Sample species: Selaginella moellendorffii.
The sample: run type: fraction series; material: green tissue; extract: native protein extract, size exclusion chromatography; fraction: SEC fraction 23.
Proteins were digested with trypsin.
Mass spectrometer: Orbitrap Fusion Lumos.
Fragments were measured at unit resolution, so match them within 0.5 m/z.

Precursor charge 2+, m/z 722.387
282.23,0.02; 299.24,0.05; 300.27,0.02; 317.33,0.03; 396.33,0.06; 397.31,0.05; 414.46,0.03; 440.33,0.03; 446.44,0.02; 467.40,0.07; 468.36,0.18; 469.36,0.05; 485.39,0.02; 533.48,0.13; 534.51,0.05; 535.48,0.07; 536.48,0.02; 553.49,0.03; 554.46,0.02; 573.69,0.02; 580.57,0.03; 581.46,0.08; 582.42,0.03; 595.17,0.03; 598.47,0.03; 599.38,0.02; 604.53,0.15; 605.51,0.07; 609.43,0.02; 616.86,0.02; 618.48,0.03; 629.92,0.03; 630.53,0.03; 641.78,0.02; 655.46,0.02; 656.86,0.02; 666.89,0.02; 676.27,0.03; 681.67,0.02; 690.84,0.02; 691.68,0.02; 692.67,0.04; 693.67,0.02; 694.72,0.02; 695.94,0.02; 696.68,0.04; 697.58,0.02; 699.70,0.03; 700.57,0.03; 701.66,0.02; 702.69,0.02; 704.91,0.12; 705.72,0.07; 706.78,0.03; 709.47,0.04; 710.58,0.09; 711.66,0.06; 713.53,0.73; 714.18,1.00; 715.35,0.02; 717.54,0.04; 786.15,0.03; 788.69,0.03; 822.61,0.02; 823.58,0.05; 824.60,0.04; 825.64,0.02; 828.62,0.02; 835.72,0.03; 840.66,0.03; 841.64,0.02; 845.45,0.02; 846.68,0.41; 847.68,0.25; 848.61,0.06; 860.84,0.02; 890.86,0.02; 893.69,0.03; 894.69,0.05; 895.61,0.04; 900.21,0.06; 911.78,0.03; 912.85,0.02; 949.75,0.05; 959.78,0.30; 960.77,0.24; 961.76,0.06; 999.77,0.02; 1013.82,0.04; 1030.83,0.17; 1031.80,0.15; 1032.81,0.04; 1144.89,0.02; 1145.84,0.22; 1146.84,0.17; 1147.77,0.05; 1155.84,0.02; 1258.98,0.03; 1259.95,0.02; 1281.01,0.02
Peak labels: [(317.33, "y3"), (396.33, "b4-H2O"), (414.46, "b4"), (446.44, "y4"), (467.40, "b5-H2O"), (468.36, "b5-NH3"), (469.36, "b5-NH3 13C"), (485.39, "b5"), (533.48, "y5"), (534.51, "y5 13C"), (580.57, "b6-H2O"), (581.46, "b6-NH3"), (582.42, "b6-NH3 13C"), (598.47, "b6"), (604.53, "y6"), (605.51, "y6 13C"), (709.47, "b7-H2O"), (710.58, "b7-NH3"), (711.66, "b7-NH3 13C"), (713.53, "p-H2O^2+"), (717.54, "y7"), (822.61, "b8-H2O"), (823.58, "b8-NH3"), (828.62, "y8-H2O"), (840.66, "b8"), (841.64, "b8 13C"), (846.68, "y8"), (847.68, "y8 13C"), (893.69, "b9-H2O"), (894.69, "b9-NH3"), (895.61, "b9-NH3 13C"), (911.78, "b9"), (912.85, "b9 13C"), (959.78, "y9"), (960.77, "y9 13C"), (1030.83, "y10"), (1145.84, "y11"), (1146.84, "y11 13C"), (1258.98, "y12"), (1259.95, "y12 13C")]
Plausible peptides:
1. QGIN(deam)AIELASEGLK 98%
Calculated mass: 1442.7617 Da; Bonds covered: 10 of 13; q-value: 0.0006; Neutral mass: 1442.759 Da; Order not shown by the fragments: Q1-G2, G12-K14